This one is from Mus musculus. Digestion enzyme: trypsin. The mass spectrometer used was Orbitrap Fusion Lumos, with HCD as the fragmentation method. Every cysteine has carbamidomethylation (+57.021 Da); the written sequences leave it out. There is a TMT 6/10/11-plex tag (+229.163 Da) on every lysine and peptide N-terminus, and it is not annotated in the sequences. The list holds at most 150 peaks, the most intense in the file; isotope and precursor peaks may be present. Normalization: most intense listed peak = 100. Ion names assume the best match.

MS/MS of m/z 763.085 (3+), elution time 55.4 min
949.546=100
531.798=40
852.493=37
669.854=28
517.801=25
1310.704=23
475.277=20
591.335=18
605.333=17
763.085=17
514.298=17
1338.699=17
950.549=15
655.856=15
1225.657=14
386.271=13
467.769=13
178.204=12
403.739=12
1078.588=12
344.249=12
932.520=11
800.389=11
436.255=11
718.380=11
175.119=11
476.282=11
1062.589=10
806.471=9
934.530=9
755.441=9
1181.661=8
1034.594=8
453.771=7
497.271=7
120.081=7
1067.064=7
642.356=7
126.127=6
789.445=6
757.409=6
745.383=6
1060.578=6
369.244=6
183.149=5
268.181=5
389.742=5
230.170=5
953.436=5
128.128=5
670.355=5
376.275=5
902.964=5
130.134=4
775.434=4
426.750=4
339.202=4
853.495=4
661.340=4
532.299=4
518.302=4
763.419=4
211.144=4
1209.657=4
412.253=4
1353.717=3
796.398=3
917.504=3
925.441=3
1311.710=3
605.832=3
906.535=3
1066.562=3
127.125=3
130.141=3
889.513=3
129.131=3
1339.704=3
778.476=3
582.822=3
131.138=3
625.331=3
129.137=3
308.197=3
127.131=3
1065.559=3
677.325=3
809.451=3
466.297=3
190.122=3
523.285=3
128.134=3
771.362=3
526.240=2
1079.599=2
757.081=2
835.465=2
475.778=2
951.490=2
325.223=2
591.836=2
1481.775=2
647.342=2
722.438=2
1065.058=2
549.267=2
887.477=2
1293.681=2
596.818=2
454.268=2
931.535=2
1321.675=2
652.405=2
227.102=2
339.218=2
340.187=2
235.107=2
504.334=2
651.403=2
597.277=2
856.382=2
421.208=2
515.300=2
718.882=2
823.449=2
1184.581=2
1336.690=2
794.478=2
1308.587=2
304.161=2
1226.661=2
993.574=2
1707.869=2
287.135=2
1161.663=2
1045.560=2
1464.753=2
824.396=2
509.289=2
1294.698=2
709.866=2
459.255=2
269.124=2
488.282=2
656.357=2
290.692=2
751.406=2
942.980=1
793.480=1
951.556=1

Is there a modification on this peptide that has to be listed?
None to report.

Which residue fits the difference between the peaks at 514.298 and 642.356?
That is a gap of 128.058, so it matches glutamine (Q) (residue mass 128.059).

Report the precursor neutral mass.
Taking the proton mass 1.00728 off the m/z and then multiplying by 3 gives 2286.233 Da.

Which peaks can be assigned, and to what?
949.546 y8; 531.798 b7++; 852.493 y7; 669.854 b9++; 1310.704 a9; 475.277 y8++; 605.333 b8++; 763.085 p+++; 514.298 y4; 1338.699 b9; 950.549 y8 13C; 1225.657 y10; 386.271 b1; 467.769 b6++; 403.739 b5++; 1078.588 y9; 932.520 y8-NH3; 436.255 internal-PPLQ; 718.380 b10++; 175.119 y1; 1062.589 b7; 806.471 b5; 934.530 b6; 755.441 y6; 1181.661 a8; 1034.594 a7; 497.271 y4-NH3; 120.081 imm. F; 642.356 y5; 126.127 reporter ion; 789.445 b5-NH3; 757.409 p-NH3+++; 1060.578 y9-H2O; 183.149 internal-PL-CO; 230.170 whole tag; 128.128 reporter ion; 670.355 b9++ 13C; 902.964 y15++; 130.134 reporter ion; 426.750 y7++; 339.202 internal-PLQ; 853.495 y7 13C; 661.340 b9-NH3++; 532.299 b7++ 13C; 763.419 p+++ 13C; 211.144 internal-PL; 1209.657 b8; 1353.717 y11; 917.504 b6-NH3; 1311.710 a9 13C; 605.832 b8++ 13C; 906.535 a6; 127.125 reporter ion; 130.141 reporter ion; 129.131 reporter ion; 1339.704 b9 13C; 778.476 a5; 131.138 reporter ion; 625.331 y5-NH3; 129.137 reporter ion; 308.197 internal-PPL; 127.131 reporter ion; 677.325 internal-PPPEQQ; 466.297 b2-NH3; 523.285 b7-NH3++; 128.134 reporter ion; 1079.599 y9 13C; 757.081 p-H2O+++; 835.465 y7-NH3; 475.778 y8++ 13C; 951.490 y16++; 1481.775 y12; 549.267 internal-PPPEQ; 887.477 b13++; 596.818 b8-NH3++; 931.535 y8-H2O; 1321.675 b9-NH3; 227.102 internal-PE; 339.218 b4++; 340.187 internal-PLE; 421.208 internal-PPPE; 515.300 y4 13C; 718.882 b10++ 13C; 823.449 b12++; 1336.690 y11-NH3; 304.161 y2; 1226.661 y10 13C; 1707.869 y14; 287.135 y2-NH3; 1045.560 b7-NH3; 1464.753 y12-NH3; 709.866 b10-NH3++; 459.255 b6-NH3++; 290.692 b3++; 942.980 y16-NH3++; 951.556 y8 13C2

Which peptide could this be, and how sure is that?
RPPPEQQFEPPLQPLER
Match probability: 0.99

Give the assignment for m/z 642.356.
The ion y5 accounts for m/z 642.356: the last 5 residues (QPLER), charge 1+.

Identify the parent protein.
2-aminoethanethiol dioxygenase (Ado, Q6PDY2), residues 132 to 148.

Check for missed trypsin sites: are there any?
None present.

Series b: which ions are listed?
b1, b3, b4, b5, b6, b7, b8, b9, b10, b12 and b13.